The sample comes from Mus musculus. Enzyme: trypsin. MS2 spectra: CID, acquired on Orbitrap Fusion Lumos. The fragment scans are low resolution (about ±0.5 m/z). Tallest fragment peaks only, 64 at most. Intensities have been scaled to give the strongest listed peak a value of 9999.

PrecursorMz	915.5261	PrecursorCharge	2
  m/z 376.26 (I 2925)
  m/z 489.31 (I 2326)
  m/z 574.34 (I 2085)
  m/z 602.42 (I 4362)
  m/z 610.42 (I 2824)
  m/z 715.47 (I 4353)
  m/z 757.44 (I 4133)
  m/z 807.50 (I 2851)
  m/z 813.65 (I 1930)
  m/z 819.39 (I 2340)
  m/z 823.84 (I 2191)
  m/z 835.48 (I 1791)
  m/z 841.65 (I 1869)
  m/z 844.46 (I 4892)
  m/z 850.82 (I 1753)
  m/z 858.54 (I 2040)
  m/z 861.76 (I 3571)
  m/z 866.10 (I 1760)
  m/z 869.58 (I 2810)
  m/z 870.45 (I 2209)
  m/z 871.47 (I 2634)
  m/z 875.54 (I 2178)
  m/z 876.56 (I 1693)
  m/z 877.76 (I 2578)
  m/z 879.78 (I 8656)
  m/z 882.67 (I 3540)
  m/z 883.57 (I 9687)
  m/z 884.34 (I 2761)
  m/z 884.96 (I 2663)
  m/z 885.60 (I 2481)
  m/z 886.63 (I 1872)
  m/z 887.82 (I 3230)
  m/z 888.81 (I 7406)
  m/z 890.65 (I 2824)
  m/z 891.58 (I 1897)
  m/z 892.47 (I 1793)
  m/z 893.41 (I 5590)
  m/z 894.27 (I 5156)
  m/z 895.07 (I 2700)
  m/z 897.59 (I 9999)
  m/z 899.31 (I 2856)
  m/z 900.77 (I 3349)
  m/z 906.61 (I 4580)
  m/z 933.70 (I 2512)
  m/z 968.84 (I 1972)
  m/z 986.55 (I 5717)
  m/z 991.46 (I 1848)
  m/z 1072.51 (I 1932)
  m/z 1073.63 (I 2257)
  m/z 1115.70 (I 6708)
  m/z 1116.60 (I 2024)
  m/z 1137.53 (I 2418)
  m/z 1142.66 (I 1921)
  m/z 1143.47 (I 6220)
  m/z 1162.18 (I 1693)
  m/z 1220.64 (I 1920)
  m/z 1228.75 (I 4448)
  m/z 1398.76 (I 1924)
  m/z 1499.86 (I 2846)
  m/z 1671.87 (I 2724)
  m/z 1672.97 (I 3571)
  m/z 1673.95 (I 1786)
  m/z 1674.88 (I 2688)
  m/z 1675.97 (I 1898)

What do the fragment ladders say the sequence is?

The uncharged mass of the precursor at m/z 915.5261 (2+) is 1829.038 Da.

y ions in order from the C-terminus, measured from water plus a proton (19.018):
y1 376.26: +357.24 = K(+229.16)
y3 610.42: +234.16 = possibly A + Y, or F + S, or H + P, or M(+15.99) + S
y4 757.44: +147.02 = F
y5 885.60: +128.16 = Q
y6 986.55: +100.95 = T
y7 1115.70: +129.15 = E
y8 1228.75: +113.05 = L/I
y10 1398.76: +170.01 = possibly A + V, or G + L/I
y11 1499.86: +101.10 = T
From the end of the y ladder to the whole peptide (MH+): 330.18 = T with the terminal +229.16

b series, N-terminal end first, starting from the mass of a proton (1.007):
b 489.31: +488.30 = possibly C(+57.02) + V, or M + Q, after taking off the terminal +229.16
b 602.42: +113.11 = L/I
b 715.47: +113.05 = L/I
b 844.46: +128.99 = E
b 1073.63: +229.17 = possibly D + N, or Q + T
b 1220.64: +147.01 = F
The last b ion falls 591.39 short of MH+ minus water, which corresponds to an open gap

Across the two ladders, b 489.31 to the complement of y 1398.76: 57.02 = G

Putting the steps together: [+229.1629]-TTGLLETQF{234.16}K[+229.1629]. This is not a full sequence. Any L could be I.

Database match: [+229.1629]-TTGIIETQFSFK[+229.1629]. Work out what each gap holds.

Gap 234.16 -> SF (234.100)
The peptide's calculated mass is 1829.034 Da.

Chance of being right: 99%
Peak assignments: 376.26: y1, 610.42: y3, 757.44: y4, 885.60: y5, 986.55: y6, 1115.70: y7, 1228.75: y8, 1398.76: y10, 1499.86: y11, 489.31: b3, 602.42: b4, 715.47: b5, 844.46: b6, 1073.63: b8, 1220.64: b9, 574.34: a4, 906.61: precursor-H2O^2+, 1116.60: y7 13C